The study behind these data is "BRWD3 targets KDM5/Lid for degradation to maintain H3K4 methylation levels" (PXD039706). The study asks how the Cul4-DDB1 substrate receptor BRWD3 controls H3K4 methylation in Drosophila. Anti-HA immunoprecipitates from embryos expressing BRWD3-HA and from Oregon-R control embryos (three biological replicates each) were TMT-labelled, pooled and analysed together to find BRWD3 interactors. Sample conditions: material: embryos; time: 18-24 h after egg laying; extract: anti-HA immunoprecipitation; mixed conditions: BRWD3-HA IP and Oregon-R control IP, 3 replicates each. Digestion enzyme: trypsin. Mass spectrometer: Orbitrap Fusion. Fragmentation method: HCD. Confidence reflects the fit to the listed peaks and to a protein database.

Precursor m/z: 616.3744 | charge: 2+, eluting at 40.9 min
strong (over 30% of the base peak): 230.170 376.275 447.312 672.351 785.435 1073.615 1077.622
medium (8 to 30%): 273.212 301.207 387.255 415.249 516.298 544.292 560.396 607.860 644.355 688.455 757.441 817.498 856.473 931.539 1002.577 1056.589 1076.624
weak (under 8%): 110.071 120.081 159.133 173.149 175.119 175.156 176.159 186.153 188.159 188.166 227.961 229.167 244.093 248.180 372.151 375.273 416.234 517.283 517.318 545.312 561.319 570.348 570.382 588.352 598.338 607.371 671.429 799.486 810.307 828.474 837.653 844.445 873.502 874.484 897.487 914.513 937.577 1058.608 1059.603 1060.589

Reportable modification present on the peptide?
Yes, modified as follows: a TMT 6/10/11-plex tag on the N-terminus and a TMT 6/10/11-plex tag on K7.

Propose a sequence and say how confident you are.
1. (tmt)-ANEQLAK(tmt)	near certain

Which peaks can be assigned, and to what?
230.170 is whole tag; 244.093 is internal NE; 273.212 is a(1)+; 301.207 is b(1)+; 372.151 is internal NEQ; 376.275 is y(1)+; 387.255 is a(2)+; 415.249 is b(2)+; 447.312 is y(2)+; 516.298 is a(3)+; 544.292 is b(3)+; 560.396 is y(3)+; 607.371 is prec-H2O++; 607.860 is prec-NH3++; 644.355 is a(4)+; 671.429 is y(4)-NH3+; 672.351 is b(4)+; 688.455 is y(4)+; 757.441 is a(5)+; 785.435 is b(5)+; 799.486 is y(5)-H2O+; 817.498 is y(5)+; 828.474 is a(6)+; 856.473 is b(6)+; 914.513 is y(6)-NH3+; 931.539 is y(6)+

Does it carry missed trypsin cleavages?
There are none.